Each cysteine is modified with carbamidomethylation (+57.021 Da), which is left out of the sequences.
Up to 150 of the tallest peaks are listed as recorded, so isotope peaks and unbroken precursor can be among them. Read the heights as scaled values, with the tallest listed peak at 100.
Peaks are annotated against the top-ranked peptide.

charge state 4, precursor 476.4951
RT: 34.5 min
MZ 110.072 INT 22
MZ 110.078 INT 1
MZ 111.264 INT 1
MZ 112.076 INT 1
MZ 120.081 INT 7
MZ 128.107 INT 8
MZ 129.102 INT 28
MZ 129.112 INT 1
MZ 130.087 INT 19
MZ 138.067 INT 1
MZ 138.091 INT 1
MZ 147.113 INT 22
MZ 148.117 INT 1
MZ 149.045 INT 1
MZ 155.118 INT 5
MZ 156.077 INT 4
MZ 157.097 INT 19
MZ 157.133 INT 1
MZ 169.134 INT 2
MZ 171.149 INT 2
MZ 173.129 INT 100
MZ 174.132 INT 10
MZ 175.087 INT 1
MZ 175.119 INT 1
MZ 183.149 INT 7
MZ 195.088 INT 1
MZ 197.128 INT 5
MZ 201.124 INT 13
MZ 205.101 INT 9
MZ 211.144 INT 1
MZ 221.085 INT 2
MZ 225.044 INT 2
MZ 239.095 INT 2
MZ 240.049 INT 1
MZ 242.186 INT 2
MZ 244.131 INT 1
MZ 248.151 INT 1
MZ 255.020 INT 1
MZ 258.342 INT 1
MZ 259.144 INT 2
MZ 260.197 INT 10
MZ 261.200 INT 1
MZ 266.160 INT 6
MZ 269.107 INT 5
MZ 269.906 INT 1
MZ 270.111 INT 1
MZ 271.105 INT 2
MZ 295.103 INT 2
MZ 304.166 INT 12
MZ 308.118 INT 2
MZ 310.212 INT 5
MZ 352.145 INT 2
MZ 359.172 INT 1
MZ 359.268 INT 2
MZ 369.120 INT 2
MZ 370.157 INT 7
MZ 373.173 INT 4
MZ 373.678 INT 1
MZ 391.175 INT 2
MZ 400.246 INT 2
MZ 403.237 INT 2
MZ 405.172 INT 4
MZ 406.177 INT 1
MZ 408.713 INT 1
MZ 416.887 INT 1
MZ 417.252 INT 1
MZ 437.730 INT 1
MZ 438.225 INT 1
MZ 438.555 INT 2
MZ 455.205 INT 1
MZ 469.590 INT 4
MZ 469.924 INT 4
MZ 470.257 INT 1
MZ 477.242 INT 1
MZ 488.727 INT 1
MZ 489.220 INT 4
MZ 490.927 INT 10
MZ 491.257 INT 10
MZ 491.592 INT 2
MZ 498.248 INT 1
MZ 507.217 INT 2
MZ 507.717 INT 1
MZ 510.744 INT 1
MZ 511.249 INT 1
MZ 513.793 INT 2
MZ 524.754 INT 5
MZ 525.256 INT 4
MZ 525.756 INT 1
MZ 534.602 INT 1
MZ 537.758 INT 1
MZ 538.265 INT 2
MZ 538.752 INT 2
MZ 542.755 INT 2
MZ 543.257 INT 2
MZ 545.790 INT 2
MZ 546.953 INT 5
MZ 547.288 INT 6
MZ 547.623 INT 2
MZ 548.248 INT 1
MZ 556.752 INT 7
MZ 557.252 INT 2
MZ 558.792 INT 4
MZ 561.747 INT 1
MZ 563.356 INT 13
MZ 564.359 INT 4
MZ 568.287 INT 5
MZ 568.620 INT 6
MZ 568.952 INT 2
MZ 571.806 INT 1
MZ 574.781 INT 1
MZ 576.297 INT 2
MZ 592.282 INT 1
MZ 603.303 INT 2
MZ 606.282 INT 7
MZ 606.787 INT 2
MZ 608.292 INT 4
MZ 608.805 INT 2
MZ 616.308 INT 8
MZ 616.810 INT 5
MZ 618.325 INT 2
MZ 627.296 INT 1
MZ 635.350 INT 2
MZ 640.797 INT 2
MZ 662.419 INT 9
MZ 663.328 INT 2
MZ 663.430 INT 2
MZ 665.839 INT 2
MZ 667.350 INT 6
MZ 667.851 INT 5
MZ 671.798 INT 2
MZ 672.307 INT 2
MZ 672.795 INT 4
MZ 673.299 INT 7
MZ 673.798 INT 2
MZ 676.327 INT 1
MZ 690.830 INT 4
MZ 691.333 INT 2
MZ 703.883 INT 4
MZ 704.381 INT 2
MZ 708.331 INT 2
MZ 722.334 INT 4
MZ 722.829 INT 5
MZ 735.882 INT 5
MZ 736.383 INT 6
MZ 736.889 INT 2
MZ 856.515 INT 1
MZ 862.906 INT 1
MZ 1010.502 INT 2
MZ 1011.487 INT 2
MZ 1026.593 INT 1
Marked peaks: 110.072 is H immonium, 120.081 is F immonium, 129.102 is y1-H2O, 130.087 is y1-NH3, 147.113 is y1, 148.117 is y1 isotope, 157.097 is VG internal, 173.129 is a2, 174.132 is a2 isotope, 195.088 is GH internal, 201.124 is b2, 242.186 is y2-H2O, 244.131 is KD internal, 260.197 is y2, 261.200 is y2 isotope, 266.160 is HK internal, 269.107 is MH internal, 270.111 is MH internal isotope, 304.166 is VGF internal, 352.145 is TMH-H2O internal, 359.268 is y3, 370.157 is TMH internal, 400.246 is y7++, 403.237 is VGFV internal, 417.252 is GFVI internal, 490.927 is y13+++, 491.257 is y13+++ isotope, 491.592 is y13+++ 2nd isotope, 498.248 is TMHK internal, 513.793 is y10-CH4SO++, 534.602 is y14+++, 545.790 is y10++, 563.356 is y5, 564.359 is y5 isotope, 568.287 is y15+++, 568.620 is y15+++ isotope, 568.952 is y15+++ 2nd isotope, 603.303 is y11++, 635.350 is y12-CH4SO++, 662.419 is y6, 667.350 is y12++, 667.851 is y12++ isotope, 703.883 is y13-CH4SO++, 704.381 is y13-CH4SO++ isotope, 735.882 is y13++, 736.383 is y13++ isotope, 736.889 is y13++ 2nd isotope
Peptide: TVTMHKDSM(ox)GHVGFVIK - 99%
Mods: oxidation on M9
Monoisotopic mass: 1901.9492 Da
Mass error: +1.1 ppm
Intensity explained: 61%
Bonds covered: 12 of 16
Protein's organism: Homo sapiens
Neutral mass: 1901.951 Da

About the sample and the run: The biological material was derived from Homo sapiens. Digestion: trypsin. The fragments were produced by HCD.